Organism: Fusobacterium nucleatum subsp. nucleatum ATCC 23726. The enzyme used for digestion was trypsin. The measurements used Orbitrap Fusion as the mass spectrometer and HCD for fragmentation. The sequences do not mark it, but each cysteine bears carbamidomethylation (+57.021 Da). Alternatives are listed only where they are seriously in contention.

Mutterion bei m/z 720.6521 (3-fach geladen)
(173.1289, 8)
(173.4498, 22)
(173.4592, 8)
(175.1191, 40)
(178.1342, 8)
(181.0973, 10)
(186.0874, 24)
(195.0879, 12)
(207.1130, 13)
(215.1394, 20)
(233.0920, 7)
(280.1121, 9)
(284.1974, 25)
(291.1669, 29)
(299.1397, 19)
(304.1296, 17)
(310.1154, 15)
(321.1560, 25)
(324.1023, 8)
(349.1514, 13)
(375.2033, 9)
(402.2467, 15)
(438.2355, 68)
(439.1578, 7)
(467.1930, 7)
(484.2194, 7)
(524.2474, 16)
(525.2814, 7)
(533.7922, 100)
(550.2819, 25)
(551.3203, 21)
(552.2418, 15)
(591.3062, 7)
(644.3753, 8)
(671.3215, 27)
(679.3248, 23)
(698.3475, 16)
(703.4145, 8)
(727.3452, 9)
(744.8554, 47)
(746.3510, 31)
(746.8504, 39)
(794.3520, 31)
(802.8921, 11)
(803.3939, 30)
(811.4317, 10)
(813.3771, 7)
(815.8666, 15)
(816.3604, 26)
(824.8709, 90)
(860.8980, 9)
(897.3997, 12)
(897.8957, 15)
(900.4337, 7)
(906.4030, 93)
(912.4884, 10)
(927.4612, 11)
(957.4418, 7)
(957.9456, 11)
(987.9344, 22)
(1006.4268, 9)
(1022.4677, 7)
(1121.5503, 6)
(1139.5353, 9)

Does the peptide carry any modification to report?
The answer is no.

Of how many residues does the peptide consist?
17 residues in total.

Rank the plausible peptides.
GGAYYCFCDHERLENLR
Conf.: very high

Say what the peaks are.
y(8)++ 533.7922, y(13)++ 906.4030, y(12)++ 824.8709, y(11)++ 744.8554, y(1)+ 175.1191, y(10)++ 671.3215, y(12)-NH3++ 816.3604, a(4)+ 321.1560, b(3)+ 186.0874, y(14)++ 987.9344, y(13)-NH3++ 897.8957, y(3)+ 402.2467, y(12)-H2O++ 815.8666, b(4)+ 349.1514, y(13)-H2O++ 897.3997, y(7)-NH3+ 912.4884, int. YC 324.1023, y(5)+ 644.3753, y(9)++ 591.3062, y(8)-NH3++ 525.2814

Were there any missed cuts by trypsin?
It contains 1, located after R12.

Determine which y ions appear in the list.
y1, y3, y5, y8, y9, y10, y11, y12, y13 and y14.